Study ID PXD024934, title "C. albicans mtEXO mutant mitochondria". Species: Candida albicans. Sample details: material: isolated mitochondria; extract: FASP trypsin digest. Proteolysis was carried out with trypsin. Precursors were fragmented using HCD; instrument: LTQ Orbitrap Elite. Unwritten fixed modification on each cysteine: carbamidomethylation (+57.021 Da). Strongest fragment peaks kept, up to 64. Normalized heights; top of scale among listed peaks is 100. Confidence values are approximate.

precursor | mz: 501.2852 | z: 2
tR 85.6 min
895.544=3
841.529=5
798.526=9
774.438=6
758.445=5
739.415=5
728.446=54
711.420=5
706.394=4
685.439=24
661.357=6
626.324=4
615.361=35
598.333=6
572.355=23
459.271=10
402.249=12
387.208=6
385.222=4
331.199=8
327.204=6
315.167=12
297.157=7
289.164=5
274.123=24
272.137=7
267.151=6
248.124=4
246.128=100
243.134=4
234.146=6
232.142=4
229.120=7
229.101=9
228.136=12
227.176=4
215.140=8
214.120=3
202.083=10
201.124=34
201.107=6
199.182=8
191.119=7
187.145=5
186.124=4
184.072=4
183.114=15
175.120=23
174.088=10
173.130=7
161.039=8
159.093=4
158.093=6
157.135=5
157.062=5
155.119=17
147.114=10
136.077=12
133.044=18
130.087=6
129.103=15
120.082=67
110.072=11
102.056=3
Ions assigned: y1 = 175.120 | y2 = 289.164 | y3 = 402.249 | y5 = 615.361 | y6 = 728.446 | y7 = 841.529 | b2 = 274.123 | b3 = 387.208 | y1-NH3 = 158.093 | y2-NH3 = 272.137 | y3-NH3 = 385.222 | y5-NH3 = 598.333 | y6-NH3 = 711.420 | a1 = 133.044 | a2 = 246.128 | LNV internal = 327.204
What it could be: {"CLLNVLNR": 0.99}
Monoisotopic mass: 1000.5488 Da; Intensity explained: 41%; Taxon: Candida albicans; Neutral mass: 1000.556 Da
Probably co-isolated: NSLLLNIGR (2+, m/z 500.30): b2 = 202.083 | y2 = 232.142 | b3 = 315.167 | y4 = 459.271 | y5 = 572.355 | y6 = 685.439 | y7 = 798.526